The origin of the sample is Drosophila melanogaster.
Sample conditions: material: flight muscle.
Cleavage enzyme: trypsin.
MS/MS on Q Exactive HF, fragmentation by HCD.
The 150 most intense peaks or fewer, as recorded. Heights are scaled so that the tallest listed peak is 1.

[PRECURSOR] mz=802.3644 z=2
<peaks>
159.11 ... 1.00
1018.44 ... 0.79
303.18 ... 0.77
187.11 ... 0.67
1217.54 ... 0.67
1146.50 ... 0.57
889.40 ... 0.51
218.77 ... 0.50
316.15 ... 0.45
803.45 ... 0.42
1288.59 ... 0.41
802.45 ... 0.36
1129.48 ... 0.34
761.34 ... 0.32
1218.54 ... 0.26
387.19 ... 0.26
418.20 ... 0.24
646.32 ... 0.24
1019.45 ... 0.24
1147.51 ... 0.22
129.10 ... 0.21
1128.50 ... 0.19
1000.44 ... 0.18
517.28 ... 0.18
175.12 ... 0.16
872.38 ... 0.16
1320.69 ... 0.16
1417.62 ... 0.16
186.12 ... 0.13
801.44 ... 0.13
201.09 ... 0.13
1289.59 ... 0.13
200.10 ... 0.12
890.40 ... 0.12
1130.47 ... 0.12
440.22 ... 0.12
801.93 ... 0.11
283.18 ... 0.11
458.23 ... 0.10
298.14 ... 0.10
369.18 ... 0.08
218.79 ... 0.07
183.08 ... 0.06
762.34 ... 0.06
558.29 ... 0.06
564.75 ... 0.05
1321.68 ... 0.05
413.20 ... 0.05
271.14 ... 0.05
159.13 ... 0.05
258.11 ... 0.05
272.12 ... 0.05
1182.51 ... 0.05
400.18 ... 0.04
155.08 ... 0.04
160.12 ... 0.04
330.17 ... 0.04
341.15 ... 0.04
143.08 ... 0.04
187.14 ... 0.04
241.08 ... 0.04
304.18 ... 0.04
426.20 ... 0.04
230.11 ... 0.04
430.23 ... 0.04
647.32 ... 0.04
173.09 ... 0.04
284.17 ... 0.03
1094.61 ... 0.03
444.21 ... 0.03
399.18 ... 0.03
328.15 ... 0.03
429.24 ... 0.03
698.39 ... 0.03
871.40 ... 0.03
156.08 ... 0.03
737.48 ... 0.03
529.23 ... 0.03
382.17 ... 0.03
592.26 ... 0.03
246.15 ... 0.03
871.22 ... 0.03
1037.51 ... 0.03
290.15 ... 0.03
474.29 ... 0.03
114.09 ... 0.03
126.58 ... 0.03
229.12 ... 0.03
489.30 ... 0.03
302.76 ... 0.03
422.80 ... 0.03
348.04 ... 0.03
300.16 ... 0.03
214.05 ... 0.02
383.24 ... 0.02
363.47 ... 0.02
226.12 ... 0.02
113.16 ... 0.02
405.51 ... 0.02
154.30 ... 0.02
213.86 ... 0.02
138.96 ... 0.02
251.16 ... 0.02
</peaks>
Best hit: SVEAAQEQDEVDGAR
Reliability: near certain, 99%
Other contenders: n/a
PTMs: none
Chemical formula: C63H102N20O29
Calculated monoisotopic mass: 1602.7122 Da
Error: +1.3 ppm
Matched intensity: 72%
Backbone bonds with an ion: 13 of 14
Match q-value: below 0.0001
Neutral mass: 1602.714 Da
Order not fixed by the main ion series: S1-V2
Fragment ions: 143.08 (int AA), 159.11 (a2), 160.12 (a2 iso1), 173.09 (int EA-CO), 175.12 (y1), 183.08 (int EA-H2O), 187.11 (b2), 200.10 (int AQ), 201.09 (int EA), 229.12 (int VE), 230.11 (int QE-CO), 246.15 (y2), 258.11 (int QE), 271.14 (int AAQ), 272.12 (int EAA), 298.14 (b3-H2O), 300.16 (int VEA), 303.18 (y3), 304.18 (y3 iso1), 316.15 (b3), 369.18 (b4-H2O), 387.19 (b4), 400.18 (int EAAQ), 418.20 (y4), 430.23 (a5), 440.22 (b5-H2O), 458.23 (b5), 517.28 (y5), 564.75 (y10-H2O^2), 646.32 (y6), 647.32 (y6 iso1), 761.34 (y7), 762.34 (y7 iso1), 871.40 (y8-H2O), 872.38 (y8-NH3), 889.40 (y8), 890.40 (y8 iso1), 1000.44 (y9-H2O), 1018.44 (y9), 1019.45 (y9 iso1), 1128.50 (y10-H2O), 1129.48 (y10-NH3), 1146.50 (y10), 1217.54 (y11), 1218.54 (y11 iso1), 1288.59 (y12), 1289.59 (y12 iso1), 1417.62 (y13)